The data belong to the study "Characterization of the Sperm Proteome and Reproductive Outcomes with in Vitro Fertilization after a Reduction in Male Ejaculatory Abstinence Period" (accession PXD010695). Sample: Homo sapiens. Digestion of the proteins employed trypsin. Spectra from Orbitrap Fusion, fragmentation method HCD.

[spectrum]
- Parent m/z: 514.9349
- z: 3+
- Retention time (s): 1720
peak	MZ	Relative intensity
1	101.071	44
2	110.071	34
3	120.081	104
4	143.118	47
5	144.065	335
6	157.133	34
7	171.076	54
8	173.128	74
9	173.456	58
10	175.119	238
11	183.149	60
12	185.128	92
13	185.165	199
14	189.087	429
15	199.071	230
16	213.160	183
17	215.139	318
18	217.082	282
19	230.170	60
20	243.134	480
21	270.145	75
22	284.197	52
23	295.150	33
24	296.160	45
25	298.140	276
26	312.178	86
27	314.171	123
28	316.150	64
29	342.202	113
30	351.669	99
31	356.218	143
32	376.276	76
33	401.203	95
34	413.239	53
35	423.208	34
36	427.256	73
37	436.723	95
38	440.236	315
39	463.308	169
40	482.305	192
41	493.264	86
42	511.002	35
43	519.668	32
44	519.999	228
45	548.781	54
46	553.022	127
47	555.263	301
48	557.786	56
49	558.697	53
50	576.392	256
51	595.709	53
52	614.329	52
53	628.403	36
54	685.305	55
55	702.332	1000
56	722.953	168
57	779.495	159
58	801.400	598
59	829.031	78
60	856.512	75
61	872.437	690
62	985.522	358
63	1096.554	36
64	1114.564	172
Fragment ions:
y1	175.119
y2	312.178
y3	440.236
y4	555.263
y5	702.332
y5++	351.669
y6	801.400
y6++	401.203
y7	872.437
y7++	436.723
y8	985.522
y8++	493.264
y9	1114.564
y9++	557.786
y10++	614.329
b2	217.082
b3	316.150
y2-NH3	295.150
y3-NH3	423.208
y5-NH3	685.305
y9-H2O	1096.554
y9-H2O++	548.781
b2-H2O	199.071
b3-H2O	298.140
a2	189.087
int(LA-CO)	157.133
int(LA)	185.128
int(VL-CO)	185.165
int(VL)	213.160
int(LE-CO)	215.139
int(LE)	243.134
int(LAV)	284.197
int(ELA-H2O)	296.160
int(ELA)	314.171
int(VLE)	342.202
int(LEL)	356.218
int(ELAV)	413.239
int(LELA)	427.256
Q immonium	101.071
H immonium	110.071
F immonium	120.081
Sequences that fit:
  DTVLELAVFDQHR 99%
PTMs: none; Chemical formula: C68H107N19O22; Calculated monoisotopic mass: 1541.7838 Da; Mass error: -0.6 ppm; Bond coverage: 11 of 12; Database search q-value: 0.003; Protein match: Nuclear pore membrane glycoprotein 210-like (NUP210L, Q5VU65); Protein positions: 795-807; Taxon: Homo sapiens; Observed mass: 1541.783 Da